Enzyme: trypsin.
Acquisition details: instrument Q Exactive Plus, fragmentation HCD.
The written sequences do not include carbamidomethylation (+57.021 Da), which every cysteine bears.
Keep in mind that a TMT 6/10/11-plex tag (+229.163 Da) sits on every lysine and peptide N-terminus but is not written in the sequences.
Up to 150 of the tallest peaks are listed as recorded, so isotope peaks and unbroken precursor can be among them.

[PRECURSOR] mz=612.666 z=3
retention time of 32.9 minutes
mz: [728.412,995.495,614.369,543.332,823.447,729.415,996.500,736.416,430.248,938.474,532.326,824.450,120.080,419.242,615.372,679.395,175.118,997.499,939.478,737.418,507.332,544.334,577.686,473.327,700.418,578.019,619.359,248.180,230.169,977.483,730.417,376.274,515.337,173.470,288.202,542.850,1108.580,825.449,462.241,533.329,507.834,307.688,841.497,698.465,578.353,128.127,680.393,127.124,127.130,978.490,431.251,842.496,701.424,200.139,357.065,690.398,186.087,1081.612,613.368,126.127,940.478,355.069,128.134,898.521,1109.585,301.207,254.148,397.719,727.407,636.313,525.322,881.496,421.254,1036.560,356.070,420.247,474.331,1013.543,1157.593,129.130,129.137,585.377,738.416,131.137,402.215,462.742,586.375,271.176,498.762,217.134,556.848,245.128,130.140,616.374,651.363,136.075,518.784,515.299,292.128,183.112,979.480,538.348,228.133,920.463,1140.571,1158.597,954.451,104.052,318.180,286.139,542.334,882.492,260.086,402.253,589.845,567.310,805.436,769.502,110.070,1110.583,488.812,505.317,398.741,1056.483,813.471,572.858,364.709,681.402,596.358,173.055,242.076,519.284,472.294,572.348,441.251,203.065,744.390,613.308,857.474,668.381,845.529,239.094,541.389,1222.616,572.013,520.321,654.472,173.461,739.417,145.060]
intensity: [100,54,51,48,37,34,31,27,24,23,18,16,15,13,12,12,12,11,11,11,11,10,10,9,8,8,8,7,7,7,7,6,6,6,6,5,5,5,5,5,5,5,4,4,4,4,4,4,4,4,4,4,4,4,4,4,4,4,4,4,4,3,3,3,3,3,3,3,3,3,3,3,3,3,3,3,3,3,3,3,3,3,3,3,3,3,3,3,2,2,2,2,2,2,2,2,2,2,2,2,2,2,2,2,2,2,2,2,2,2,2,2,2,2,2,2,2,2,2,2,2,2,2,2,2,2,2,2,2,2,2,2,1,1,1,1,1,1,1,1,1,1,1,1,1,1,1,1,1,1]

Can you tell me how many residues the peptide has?
Its length is 15 residues.

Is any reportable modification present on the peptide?
No modifications to list.

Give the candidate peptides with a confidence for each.
AEIANLGDSGFLMLR [near certain, 99%]

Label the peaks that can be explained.
m/z 104.052: imm M
m/z 120.080: imm F
m/z 126.127: tag reporter
m/z 127.124: tag reporter
m/z 127.130: tag reporter
m/z 128.127: tag reporter
m/z 128.134: tag reporter
m/z 129.130: tag reporter
m/z 129.137: tag reporter
m/z 130.140: tag reporter
m/z 131.137: tag reporter
m/z 145.060: int. SG
m/z 173.055: int. GD
m/z 175.118: y1
m/z 186.087: int. AN
m/z 200.139: int. NL-CO
m/z 203.065: int. DS
m/z 228.133: int. NL
m/z 230.169: intact tag
m/z 242.076: int. GDS-H2O
m/z 260.086: int. GDS
m/z 271.176: y2-NH3
m/z 286.139: int. LGD
m/z 288.202: y2
m/z 292.128: int. SGF
m/z 301.207: b1
m/z 318.180: int. GFL
m/z 402.215: y3-NH3
m/z 402.253: a2
m/z 419.242: y3
m/z 420.247: y3 M+1
m/z 430.248: b2
m/z 431.251: b2 M+1
m/z 515.299: y4-NH3
m/z 515.337: a3
m/z 525.322: b3-H2O
m/z 532.326: y4
m/z 533.329: y4 M+1
m/z 543.332: b3
m/z 544.334: b3 M+1
m/z 586.375: a4
m/z 596.358: b4-H2O
m/z 614.369: b4
m/z 615.372: b4 M+1
m/z 616.374: b4 M+2
m/z 679.395: y5
m/z 680.393: y5 M+1
m/z 681.402: y5 M+2
m/z 700.418: a5
m/z 701.424: a5 M+1
m/z 728.412: b5
m/z 729.415: b5 M+1
m/z 730.417: b5 M+2
m/z 736.416: y6
m/z 737.418: y6 M+1
m/z 738.416: y6 M+2
m/z 739.417: y6 M+3
m/z 805.436: y7-H2O
m/z 823.447: y7
m/z 824.450: y7 M+1
m/z 825.449: y7 M+2
m/z 841.497: b6
m/z 842.496: b6 M+1
m/z 881.496: b7-NH3
m/z 882.492: b7-NH3 M+1
m/z 898.521: b7
m/z 920.463: y8-H2O
m/z 938.474: y8
m/z 939.478: y8 M+1
m/z 940.478: y8 M+2
m/z 977.483: y9-H2O
m/z 978.490: y9-H2O M+1
m/z 995.495: y9
m/z 996.500: y9 M+1
m/z 997.499: y9 M+2
m/z 1013.543: b8
m/z 1108.580: y10
m/z 1109.585: y10 M+1
m/z 1110.583: y10 M+2
m/z 1140.571: b10-NH3
m/z 1157.593: b10
m/z 1158.597: b10 M+1
m/z 1222.616: y11

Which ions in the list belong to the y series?
y1, y2, y3, y4, y5, y6, y7, y8, y9, y10 and y11.

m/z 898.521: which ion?
m/z 898.521 represents b7, namely the first 7 residues (AEIANLG), charge 1+.

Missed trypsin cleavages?
Missed sites: 0.